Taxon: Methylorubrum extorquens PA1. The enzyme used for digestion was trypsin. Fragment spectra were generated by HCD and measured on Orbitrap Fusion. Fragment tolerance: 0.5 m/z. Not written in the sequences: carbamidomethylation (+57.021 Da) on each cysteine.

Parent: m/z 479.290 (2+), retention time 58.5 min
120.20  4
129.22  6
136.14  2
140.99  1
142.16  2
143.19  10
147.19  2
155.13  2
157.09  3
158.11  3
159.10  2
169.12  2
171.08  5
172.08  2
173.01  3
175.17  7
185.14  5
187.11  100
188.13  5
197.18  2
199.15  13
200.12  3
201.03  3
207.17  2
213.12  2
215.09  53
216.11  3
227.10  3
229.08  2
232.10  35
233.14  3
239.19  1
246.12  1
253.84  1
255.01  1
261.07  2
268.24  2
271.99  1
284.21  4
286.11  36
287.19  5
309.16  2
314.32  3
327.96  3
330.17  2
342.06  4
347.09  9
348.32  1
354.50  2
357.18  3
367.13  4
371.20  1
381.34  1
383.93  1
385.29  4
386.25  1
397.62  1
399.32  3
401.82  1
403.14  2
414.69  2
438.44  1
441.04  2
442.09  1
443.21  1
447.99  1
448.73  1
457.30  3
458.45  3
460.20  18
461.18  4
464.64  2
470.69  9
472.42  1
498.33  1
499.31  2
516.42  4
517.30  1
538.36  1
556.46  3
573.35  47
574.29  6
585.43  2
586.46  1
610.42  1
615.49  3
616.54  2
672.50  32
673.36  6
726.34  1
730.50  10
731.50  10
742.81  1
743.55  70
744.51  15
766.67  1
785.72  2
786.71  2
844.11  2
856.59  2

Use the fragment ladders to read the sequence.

Given a precursor m/z of 479.290 and a charge of 2+, the neutral mass equals 956.565 Da.

We read the y series from the C-terminus, starting from water plus a proton (19.018):
y1 175.17: +156.15 = R
y2 232.10: +56.93 = G
y3 347.09: +114.99 = D
y4 460.20: +113.11 = L/I
y5 573.35: +113.15 = L/I
y6 672.50: +99.15 = V
y7 743.55: +71.05 = A
From the last y ion to the intact peptide (MH+): 214.02 = a gap, perhaps D + V, or L/I + T

b ladder, starting at 1.007 for a proton, read from the N-terminus:
b2 215.09: +214.08 = a gap, perhaps D + V, or L/I + T
b3 286.11: +71.02 = A
b4 385.29: +99.18 = V

Reading, N- to C-terminus: [gap 214.08]AVLLDGR (unresolved stretches are given as masses). L stands for leucine or isoleucine, which have the same mass.

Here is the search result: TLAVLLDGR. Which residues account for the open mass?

214.08: TL, 214.132 by calculation
The peptide's calculated mass is 956.565 Da.

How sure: 0.99
Assigned peaks: 175.17 = y1 | 232.10 = y2 | 347.09 = y3 | 460.20 = y4 | 573.35 = y5 | 672.50 = y6 | 743.55 = y7 | 215.09 = b2 | 286.11 = b3 | 385.29 = b4 | 157.09 = y1-H2O | 158.11 = y1-NH3 | 268.24 = b3-H2O | 367.13 = b4-H2O | 187.11 = a2 | 357.18 = a4 | 386.25 = b4+i | 461.18 = y4+i | 574.29 = y5+i | 673.36 = y6+i | 744.51 = y7+i